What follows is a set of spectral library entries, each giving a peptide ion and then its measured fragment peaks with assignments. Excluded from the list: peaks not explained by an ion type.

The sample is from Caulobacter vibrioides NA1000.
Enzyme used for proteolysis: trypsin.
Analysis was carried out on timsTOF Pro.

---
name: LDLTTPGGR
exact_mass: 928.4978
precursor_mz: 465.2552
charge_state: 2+
masses: [201.12,229.12,386.21,487.26,588.31,701.39]
heights: [0.12,0.14,0.77,0.47,1.00,0.59]
ann: ["a(2)","b(2)","y(4)","y(5)","y(6)","y(7)"]
Confidence: 99%

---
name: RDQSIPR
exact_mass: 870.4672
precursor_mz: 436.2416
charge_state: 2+
masses: [255.11,255.14,272.13,272.17,368.23,400.19,459.23,470.20,472.29,487.22,572.31,583.28,583.32,600.31,600.35,697.36,715.37,871.47]
heights: [0.05,0.10,0.02,0.05,0.02,0.03,0.04,0.03,0.06,0.19,0.27,0.05,0.06,0.16,0.12,0.04,0.16,1.00]
ann: ["b(2)-NH3","y(2)-NH3","b(2)","y(2)","y(3)-NH3","b(3)","a(4)","b(4)-NH3","y(4)","b(4)","a(5)","b(5)-NH3","y(5)-NH3","b(5)","y(5)","b(6)","y(6)","parent"]
Confidence: 95%

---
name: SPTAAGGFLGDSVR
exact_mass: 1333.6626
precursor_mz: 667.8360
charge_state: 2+
masses: [268.13,339.17,357.18,361.22,410.20,428.21,533.27,646.35,659.33,850.44,907.46,978.50,1049.53,1150.58]
heights: [0.30,0.34,0.32,0.23,0.26,0.38,0.31,0.32,0.44,0.48,1.00,0.65,0.46,0.25]
ann: ["b(3)-H2O","b(4)-H2O","b(4)","y(3)","b(5)-H2O","b(5)","y(5)","y(6)","parent-NH3++","y(8)","y(9)","y(10)","y(11)","y(12)"]
Confidence: 99%

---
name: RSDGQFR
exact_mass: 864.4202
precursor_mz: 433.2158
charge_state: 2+
masses: [322.19,342.14,359.17,416.18,490.24,507.27,516.25,526.24,527.22,544.24,622.30,663.32,691.31,709.32,865.43]
heights: [0.06,0.03,0.09,0.09,0.04,0.13,0.06,0.03,0.08,0.16,0.08,0.13,0.07,0.08,1.00]
ann: ["y(2)","b(3)-NH3","b(3)","b(4)","y(4)-NH3","y(4)","a(5)","b(5)-H2O","b(5)-NH3","b(5)","y(5)","a(6)","b(6)","y(6)","parent"]
Confidence: 99%

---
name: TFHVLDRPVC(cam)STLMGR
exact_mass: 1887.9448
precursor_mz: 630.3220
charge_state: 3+
masses: [237.13,363.18,368.18,386.18,435.24,457.25,485.25,510.75,559.30,579.79,588.80,604.30,694.34,702.86,743.88,824.37,851.45,1020.50,1225.62,1291.62,1503.78,1640.84,1787.90,1888.95]
heights: [0.02,0.01,0.02,0.13,0.02,0.01,0.04,0.02,0.01,0.01,0.07,0.02,0.02,0.20,0.03,0.02,0.01,0.02,0.02,0.06,0.44,1.00,0.07,0.84]
ann: ["internal HV","y(3)","b(3)-H2O","b(3)","b(7)++","a(4)","b(4)","y(9)++","y(5)-H2O","y(10)-H2O++","y(10)++","b(10)-H2O++","y(12)-NH3++","y(12)++","y(13)-NH3++","y(7)","b(7)-H2O","y(9)","b(10)","y(11)","y(13)","y(14)","y(15)","parent"]
Confidence: 99%

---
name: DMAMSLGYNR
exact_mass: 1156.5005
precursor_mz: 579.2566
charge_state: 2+
masses: [219.08,247.07,289.16,318.11,449.15,452.22,492.21,509.24,518.17,536.18,622.33,692.34,709.36,822.39,840.40,911.44]
heights: [0.19,0.19,0.04,0.24,0.03,0.04,0.04,0.70,0.05,0.04,0.39,0.04,1.00,0.02,0.45,0.43]
ann: ["a(2)","b(2)","y(2)","b(3)","b(4)","y(3)","y(4)-NH3","y(4)","b(5)-H2O","b(5)","y(5)","y(6)-NH3","y(6)","y(7)-H2O","y(7)","y(8)"]
Confidence: 99%